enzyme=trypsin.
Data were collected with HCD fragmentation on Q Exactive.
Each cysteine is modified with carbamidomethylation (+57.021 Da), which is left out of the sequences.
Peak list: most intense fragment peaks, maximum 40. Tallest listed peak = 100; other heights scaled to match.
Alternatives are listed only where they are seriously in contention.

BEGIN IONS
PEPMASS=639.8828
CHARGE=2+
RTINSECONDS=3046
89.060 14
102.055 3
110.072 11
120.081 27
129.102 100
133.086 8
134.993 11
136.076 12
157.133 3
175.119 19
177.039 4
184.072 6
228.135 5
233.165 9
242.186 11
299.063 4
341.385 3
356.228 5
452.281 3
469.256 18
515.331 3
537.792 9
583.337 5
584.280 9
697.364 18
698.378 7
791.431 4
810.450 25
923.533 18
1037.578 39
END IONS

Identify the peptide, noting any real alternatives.
LKNLLIDFFR - 99%

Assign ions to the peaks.
imm. F (120.081), y1 (175.119), internal NL (228.135), b2 (242.186), b3 (356.228), b4-NH3 (452.281), y3 (469.256), y9^2 (583.337), y4 (584.280), y5 (697.364), y6 (810.450), y7 (923.533), y8 (1037.578)

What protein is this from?
Ribosome production factor 2 homolog (Rpf2, Q9JJ80), residues 159 to 168.

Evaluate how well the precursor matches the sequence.
Theoretical m/z 639.8821; mass error +1.1 ppm.